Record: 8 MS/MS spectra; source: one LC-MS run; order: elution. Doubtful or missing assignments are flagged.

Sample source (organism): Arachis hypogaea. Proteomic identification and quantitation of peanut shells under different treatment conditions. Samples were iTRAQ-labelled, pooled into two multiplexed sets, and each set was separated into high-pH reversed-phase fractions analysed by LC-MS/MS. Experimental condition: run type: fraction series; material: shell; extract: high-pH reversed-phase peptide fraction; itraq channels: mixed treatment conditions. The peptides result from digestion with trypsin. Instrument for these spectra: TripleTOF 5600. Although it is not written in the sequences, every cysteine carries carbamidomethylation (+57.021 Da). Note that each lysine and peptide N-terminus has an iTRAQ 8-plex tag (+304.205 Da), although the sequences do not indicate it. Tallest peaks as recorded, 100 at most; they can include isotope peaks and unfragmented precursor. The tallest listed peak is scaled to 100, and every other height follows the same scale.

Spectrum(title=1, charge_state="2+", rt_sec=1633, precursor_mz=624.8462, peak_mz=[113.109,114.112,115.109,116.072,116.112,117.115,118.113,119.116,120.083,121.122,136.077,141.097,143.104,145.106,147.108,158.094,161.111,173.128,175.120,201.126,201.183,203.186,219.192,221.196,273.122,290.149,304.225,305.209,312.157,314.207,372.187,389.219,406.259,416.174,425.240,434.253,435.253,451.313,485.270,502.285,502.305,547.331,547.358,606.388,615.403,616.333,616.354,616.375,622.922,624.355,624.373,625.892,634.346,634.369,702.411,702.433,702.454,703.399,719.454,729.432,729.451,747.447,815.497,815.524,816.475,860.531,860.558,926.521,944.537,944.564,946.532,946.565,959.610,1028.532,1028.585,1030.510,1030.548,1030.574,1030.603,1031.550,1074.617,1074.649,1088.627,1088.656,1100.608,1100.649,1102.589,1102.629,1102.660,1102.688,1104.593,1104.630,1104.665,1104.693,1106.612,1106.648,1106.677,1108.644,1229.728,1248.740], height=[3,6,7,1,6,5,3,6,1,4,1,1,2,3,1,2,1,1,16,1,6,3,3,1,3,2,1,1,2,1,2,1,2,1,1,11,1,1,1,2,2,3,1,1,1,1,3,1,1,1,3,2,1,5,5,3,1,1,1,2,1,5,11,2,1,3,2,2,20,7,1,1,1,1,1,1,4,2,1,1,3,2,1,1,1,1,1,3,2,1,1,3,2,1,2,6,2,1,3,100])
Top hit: unknown
Precursor neutral mass: 1247.678 Da

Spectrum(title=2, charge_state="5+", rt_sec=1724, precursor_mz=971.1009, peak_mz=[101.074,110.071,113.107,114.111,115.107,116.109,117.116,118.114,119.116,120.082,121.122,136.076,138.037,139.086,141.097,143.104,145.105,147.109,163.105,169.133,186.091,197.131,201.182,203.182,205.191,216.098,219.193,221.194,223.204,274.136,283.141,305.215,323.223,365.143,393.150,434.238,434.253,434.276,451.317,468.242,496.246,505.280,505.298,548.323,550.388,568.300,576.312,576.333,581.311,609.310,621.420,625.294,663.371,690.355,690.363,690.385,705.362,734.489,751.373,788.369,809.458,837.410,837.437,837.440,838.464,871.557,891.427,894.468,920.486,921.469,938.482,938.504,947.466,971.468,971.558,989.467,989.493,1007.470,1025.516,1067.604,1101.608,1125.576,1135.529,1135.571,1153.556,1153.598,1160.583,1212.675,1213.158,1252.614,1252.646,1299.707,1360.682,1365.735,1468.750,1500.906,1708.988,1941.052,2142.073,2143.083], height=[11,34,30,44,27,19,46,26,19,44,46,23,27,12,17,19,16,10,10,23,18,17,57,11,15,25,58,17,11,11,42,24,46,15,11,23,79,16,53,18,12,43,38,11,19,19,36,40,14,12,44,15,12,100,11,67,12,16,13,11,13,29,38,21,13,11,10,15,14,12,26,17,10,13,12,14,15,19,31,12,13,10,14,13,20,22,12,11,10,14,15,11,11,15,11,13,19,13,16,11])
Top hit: no peptide assigned
Precursor neutral mass: 4850.468 Da

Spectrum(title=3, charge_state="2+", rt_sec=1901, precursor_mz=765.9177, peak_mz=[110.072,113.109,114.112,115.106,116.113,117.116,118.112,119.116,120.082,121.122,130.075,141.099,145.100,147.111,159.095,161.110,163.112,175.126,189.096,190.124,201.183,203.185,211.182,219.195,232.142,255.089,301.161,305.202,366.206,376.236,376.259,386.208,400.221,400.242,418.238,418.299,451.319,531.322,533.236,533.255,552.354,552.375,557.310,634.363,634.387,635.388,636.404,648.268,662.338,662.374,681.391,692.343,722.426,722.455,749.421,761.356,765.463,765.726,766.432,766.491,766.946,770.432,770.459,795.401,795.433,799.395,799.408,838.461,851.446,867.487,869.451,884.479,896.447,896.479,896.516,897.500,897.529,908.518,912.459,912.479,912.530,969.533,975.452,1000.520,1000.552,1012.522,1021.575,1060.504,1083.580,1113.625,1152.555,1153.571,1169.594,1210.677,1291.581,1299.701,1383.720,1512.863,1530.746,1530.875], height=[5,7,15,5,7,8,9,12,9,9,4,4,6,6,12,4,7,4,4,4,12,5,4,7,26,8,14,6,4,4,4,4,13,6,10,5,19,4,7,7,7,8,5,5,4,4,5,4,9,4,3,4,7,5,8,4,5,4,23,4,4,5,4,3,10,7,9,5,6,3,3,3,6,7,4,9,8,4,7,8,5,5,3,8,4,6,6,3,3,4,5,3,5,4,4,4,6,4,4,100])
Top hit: unassigned
Precursor neutral mass: 1529.821 Da

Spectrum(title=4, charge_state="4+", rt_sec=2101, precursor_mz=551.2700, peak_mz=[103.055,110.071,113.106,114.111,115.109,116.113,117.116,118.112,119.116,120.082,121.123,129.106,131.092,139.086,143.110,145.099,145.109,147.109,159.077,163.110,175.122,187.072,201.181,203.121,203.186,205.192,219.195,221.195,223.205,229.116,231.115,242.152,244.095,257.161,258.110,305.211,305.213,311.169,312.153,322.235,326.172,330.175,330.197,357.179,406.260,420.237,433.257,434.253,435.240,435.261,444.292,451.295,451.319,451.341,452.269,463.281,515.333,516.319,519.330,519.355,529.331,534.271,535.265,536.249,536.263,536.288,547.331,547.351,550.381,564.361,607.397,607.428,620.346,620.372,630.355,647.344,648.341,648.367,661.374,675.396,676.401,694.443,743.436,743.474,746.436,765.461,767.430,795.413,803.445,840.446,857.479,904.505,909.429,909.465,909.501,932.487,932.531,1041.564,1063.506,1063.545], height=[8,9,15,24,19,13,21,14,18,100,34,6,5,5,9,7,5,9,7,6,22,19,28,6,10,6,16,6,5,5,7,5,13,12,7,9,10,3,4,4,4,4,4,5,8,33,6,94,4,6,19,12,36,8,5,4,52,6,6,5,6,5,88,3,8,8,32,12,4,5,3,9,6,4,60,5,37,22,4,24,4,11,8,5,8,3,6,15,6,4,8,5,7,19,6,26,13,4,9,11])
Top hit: no reliable match
Precursor neutral mass: 2201.051 Da

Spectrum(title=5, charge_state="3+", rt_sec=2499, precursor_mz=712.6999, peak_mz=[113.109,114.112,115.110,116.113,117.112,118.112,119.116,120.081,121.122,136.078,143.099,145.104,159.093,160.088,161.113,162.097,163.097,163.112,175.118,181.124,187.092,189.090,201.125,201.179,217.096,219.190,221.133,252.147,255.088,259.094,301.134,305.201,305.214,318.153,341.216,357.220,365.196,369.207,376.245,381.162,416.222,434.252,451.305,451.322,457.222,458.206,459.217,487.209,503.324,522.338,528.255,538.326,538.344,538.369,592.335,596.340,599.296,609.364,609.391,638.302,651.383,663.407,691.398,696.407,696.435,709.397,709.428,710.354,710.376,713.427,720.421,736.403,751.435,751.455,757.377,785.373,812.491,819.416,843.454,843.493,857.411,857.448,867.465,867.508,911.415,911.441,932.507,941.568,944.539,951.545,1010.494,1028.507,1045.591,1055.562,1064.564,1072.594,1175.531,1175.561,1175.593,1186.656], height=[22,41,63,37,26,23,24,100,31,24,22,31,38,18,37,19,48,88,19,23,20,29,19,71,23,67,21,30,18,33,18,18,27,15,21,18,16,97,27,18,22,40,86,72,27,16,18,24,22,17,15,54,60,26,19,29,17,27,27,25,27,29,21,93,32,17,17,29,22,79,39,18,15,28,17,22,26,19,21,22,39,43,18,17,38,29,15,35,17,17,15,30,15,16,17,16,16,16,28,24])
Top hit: ASSWTLNMEVPQSIIR (prob. 85%)
Molecular formula: C87[13C]7H154N25[15N]O28S | Bonds covered: 8 of 15 | Precursor neutral mass: 2135.078 Da
Identified fragments:
mz,ion
113.11,reporter ion
114.11,reporter ion
115.11,reporter ion
116.11,reporter ion
117.11,reporter ion
118.11,reporter ion
119.12,reporter ion
121.12,reporter ion
159.09,imm. W
175.12,y1
305.21,tag ion
357.22,y6++
376.25,b1
522.34,a3
696.41,y6-NH3
736.40,b4
812.49,y7
819.42,b5-H2O
932.51,b6-H2O
941.57,y8
1055.56,y9-NH3
1064.56,b7
1072.59,y9
1186.66,y10

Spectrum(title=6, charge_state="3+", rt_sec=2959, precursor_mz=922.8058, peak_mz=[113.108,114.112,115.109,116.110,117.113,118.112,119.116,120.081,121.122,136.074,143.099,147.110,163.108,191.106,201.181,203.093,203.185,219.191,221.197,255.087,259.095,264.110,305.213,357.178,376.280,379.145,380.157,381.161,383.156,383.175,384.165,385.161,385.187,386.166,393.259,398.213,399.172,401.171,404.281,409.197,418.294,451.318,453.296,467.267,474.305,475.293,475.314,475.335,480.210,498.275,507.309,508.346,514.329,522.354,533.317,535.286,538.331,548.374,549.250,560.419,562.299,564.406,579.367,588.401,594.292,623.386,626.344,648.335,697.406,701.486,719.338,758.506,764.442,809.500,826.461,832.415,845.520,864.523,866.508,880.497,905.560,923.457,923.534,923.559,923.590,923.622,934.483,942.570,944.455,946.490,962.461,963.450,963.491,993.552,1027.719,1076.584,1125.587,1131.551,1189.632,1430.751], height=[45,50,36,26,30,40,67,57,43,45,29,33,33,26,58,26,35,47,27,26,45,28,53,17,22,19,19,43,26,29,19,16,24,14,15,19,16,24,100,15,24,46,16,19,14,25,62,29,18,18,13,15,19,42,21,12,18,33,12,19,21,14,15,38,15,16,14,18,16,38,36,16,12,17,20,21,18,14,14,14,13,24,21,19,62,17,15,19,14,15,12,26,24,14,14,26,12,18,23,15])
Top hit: not identified
Precursor neutral mass: 2765.396 Da

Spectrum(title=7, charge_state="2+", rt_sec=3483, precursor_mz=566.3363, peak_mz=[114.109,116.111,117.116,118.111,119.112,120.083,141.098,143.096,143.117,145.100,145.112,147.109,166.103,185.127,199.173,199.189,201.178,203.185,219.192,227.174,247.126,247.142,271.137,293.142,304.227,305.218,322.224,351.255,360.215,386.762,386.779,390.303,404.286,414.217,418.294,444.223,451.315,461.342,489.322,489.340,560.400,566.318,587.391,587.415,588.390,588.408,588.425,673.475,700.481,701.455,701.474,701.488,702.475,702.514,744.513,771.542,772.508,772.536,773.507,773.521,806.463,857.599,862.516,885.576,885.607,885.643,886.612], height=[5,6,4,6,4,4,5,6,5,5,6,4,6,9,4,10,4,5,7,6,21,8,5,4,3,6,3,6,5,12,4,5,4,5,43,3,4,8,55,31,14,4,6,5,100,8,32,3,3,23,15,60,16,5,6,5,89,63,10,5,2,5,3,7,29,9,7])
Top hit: unassigned
Precursor neutral mass: 1130.658 Da

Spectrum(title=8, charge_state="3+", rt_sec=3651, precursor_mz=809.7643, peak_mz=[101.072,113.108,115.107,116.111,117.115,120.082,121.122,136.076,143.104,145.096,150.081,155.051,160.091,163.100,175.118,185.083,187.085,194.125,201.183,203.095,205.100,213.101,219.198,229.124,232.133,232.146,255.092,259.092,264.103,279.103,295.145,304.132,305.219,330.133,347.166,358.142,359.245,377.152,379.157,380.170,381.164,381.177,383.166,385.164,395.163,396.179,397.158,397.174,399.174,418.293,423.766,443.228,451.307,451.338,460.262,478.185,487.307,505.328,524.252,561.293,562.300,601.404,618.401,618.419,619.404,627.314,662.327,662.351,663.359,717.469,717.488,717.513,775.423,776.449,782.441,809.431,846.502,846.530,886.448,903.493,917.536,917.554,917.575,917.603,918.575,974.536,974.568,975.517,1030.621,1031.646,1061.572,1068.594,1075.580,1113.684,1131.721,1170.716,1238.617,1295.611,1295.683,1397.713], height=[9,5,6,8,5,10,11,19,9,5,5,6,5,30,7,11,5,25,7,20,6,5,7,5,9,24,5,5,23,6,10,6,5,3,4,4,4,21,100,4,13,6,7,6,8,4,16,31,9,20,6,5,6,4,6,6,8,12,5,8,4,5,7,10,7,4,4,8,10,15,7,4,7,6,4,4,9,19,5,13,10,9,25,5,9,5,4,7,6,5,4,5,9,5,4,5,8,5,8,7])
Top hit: unknown
Precursor neutral mass: 2426.271 Da
A peptide near this m/z would explain some peaks: ISLVEALTGYTAQLTTLDGR (3+), giving y1 175.12, y3 347.17, b2 505.33, y5 561.29, b3 618.42, y6 662.35, b4 717.49, y7 775.42, b5 846.53, y8 903.49, b6 917.55, y9 974.54, y10 1075.58